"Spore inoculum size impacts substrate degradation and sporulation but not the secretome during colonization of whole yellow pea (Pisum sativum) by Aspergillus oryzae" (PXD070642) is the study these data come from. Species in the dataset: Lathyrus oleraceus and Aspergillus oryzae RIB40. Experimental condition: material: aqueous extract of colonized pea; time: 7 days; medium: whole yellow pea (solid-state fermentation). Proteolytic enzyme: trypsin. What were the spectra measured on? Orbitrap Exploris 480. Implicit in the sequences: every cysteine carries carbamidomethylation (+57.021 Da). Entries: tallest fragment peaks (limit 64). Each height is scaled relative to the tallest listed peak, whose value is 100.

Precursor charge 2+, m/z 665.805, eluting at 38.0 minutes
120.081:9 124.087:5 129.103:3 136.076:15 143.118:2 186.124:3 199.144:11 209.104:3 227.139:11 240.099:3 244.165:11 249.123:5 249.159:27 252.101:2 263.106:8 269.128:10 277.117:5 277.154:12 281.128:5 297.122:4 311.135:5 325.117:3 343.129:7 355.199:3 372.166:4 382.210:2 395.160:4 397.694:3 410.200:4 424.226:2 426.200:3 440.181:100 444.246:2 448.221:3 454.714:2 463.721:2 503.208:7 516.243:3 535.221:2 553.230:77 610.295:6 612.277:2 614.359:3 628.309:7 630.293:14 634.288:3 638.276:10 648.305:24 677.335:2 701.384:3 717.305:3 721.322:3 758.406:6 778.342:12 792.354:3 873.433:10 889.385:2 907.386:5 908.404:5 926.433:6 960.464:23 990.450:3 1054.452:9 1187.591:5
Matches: {"YIFEGSGEGKPM[+15.9949]": "70%", "YIFEGSGEGKP[+15.9949]M": "15%", "another sequence or form": "15%"}
Source protein: DNA, SC111 (AO090701000238, Q2U8Z1)
Protein positions: 48-59
Measured neutral mass: 1329.595 Da
Labelled peaks (top candidate):
ion	m/z
a2	249.159
imm Y	136.076
y8	778.342
b2	277.154
imm F	120.081
y10	1054.452
y2	263.106
b5	610.295
y9	907.386
y6	634.288
y4	448.221
y7	721.322
y10-CH4SO	990.450
y9-H2O	889.385
b3	424.226